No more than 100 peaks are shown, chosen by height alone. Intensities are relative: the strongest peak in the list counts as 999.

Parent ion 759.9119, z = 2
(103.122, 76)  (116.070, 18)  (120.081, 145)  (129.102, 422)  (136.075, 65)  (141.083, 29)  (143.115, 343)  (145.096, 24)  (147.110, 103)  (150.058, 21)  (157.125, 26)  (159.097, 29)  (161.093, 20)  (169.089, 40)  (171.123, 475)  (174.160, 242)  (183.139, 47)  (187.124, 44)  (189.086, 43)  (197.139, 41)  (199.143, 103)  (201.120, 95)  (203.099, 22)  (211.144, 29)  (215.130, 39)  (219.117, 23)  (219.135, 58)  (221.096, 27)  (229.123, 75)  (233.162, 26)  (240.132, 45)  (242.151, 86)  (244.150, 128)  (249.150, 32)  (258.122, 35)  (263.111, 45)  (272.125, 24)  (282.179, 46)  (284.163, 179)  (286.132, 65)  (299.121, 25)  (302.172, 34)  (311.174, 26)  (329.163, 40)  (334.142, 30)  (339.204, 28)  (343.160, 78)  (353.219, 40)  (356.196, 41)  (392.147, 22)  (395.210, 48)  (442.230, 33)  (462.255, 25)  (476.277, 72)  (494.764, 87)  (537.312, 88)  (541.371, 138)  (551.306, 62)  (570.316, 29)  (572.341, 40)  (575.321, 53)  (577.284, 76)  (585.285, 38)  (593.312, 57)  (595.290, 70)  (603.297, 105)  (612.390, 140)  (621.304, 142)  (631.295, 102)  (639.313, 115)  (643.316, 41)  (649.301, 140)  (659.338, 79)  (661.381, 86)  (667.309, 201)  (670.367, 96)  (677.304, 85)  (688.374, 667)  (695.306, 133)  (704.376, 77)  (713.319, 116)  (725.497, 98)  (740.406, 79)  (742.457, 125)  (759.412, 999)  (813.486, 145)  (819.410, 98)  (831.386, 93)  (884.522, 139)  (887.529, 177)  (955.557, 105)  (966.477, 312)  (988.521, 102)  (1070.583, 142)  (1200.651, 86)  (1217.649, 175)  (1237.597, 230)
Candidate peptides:
#1 STIFDAAAGIQLSPK (confidence 99%)
Molecular formula: C68H111N17O22
Calculated monoisotopic mass: 1517.8090 Da
Intensity explained: 18%
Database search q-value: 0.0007
Neutral mass: 1517.809 Da
Specificity: one end was not made by the enzyme
Order taken from the database: S1-T2, G9-I10, Q11-P14
Annotation: 120.081 F immonium, 129.102 y1-H2O, 147.110 y1, 161.093 a2, 189.086 b2, 284.163 b3-H2O, 302.172 b3, 572.341 y5, 742.457 y7, 813.486 y8, 884.522 y9, 955.557 y10, 1070.583 y11, 1217.649 y12

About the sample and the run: The protease used was trypsin.